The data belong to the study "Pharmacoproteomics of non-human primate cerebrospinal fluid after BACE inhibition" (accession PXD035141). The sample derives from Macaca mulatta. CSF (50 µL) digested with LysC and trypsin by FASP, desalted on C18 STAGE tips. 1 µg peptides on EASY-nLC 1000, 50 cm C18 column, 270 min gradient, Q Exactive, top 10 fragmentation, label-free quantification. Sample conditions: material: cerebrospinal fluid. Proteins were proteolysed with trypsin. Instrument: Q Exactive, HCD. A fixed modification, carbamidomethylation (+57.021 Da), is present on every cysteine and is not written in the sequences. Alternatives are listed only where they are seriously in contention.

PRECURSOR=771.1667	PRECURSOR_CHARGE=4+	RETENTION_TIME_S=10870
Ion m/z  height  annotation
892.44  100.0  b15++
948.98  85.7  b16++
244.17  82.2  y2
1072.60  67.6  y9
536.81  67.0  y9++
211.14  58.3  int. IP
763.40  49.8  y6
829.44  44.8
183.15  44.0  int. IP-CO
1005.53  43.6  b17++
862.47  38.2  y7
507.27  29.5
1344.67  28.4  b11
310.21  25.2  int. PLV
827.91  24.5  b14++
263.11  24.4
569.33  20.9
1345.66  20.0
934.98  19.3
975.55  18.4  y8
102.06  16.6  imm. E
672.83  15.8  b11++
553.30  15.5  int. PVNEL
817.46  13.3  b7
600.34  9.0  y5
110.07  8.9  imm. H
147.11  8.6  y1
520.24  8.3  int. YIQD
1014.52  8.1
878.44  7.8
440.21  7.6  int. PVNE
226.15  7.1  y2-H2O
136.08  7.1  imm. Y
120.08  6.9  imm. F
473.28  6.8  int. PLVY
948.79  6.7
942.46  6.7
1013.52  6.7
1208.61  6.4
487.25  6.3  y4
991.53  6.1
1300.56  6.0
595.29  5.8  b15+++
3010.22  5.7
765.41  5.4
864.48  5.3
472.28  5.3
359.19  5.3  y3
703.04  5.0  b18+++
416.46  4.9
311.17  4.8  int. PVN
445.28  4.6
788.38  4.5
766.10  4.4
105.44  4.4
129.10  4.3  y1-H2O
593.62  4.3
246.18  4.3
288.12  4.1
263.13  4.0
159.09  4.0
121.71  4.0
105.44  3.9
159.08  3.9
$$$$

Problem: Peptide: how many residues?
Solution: The peptide is 26 residues long.

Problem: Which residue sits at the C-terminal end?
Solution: K (lysine).

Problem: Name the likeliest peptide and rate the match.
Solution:
  FRVVSLDENFHPVNELIPLVYIQDPK - 99%

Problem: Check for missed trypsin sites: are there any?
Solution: 1, namely after R2.